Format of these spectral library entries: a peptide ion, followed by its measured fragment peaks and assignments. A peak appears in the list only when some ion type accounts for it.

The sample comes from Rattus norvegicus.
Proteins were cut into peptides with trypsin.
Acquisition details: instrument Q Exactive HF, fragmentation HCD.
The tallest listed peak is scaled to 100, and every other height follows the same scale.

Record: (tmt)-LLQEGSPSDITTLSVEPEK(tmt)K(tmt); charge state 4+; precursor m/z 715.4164
185.0929	13	internal SP
230.1705	41	cleaved tag
282.1092	14	internal PSD-H2O
300.1194	51	internal PSD
343.2554	10	b(1)
367.2725	8	y(2)++
376.2759	29	y(1)
413.2043	10	internal PSDI
456.3415	14	b(2)
480.3192	85	y(4)++
535.8394	7	y(5)-H2O++
544.8411	50	y(5)++
584.3975	19	b(3)
594.3748	43	y(6)++
637.8913	98	y(7)++
713.4437	19	b(4)
744.9571	51	y(9)++
770.4660	22	b(5)
795.4814	63	y(10)++
829.5000	13	a(6)
839.4849	11	b(6)-H2O
857.4946	100	b(6)
909.5309	7	y(12)++
953.0525	7	y(13)++
959.6296	16	y(4)
1001.5886	7	y(14)++
1156.6077	47	b(9)
1269.6925	13	b(10)
How sure: high